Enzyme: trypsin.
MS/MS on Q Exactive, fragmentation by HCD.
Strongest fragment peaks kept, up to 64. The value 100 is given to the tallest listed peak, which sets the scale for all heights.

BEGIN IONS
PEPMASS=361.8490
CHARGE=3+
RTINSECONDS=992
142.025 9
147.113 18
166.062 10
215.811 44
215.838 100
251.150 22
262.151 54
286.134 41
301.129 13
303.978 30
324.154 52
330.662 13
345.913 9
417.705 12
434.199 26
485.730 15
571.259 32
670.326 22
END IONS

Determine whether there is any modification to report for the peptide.
No, nothing to report.

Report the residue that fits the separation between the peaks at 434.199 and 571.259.
The peaks are 137.060 apart, matching histidine (H) with residue mass 137.059.

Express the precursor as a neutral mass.
The m/z less the proton mass (1.00728), all multiplied by 3, is 1082.525 Da.

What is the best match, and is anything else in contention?
- LHYVHGDSR [0.99]

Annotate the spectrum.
[(251.150, "b2"), (262.151, "y2"), (286.134, "y5^2"), (301.129, "internal HY"), (324.154, "y8^3"), (434.199, "y4"), (485.730, "y8^2"), (571.259, "y5"), (670.326, "y6")]